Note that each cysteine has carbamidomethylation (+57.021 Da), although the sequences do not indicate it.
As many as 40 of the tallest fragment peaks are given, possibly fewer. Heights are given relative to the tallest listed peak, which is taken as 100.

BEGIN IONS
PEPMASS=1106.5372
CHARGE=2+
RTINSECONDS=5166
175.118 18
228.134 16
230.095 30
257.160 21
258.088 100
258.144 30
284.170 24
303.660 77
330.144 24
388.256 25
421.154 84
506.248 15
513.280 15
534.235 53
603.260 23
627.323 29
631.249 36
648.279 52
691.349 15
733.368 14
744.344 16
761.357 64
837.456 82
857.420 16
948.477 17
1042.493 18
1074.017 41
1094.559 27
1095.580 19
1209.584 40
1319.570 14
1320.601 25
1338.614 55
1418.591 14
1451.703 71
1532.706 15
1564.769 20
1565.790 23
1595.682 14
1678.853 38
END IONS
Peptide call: PCYLNILEDEQPLNSAAHK
Confidence in the match: almost certain, 98%
Formula: C96H150N26O32S; Calculated monoisotopic mass: 2211.0630 Da; Precursor mass error: -1.4 ppm; Cleavages seen: 12 of 18; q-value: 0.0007; Organism: Homo sapiens; Order taken from the database: P1-C2, E10-Q11, P12-L13, S15-A17, H18-K19
Peak identities:
b2 258.088
b3 421.154
y8 837.456
y13 1451.703
b6 761.357
y12 1338.614
b4 534.235
b5 648.279
y11 1209.584
y15 1678.853
b5-NH3 631.249
a2 230.095
y6 627.323
y10 1094.559
y12-H2O 1320.601
y2 284.170
y14 1564.769
y9-NH3 948.477
int LN 228.134
b6-NH3 744.344
b7-NH3 857.420
y5 513.280
a6 733.368

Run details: Organisms in this study: Caenorhabditis elegans and Homo sapiens. Digestion: trypsin. Fragment spectra were generated by HCD and measured on Q Exactive HF.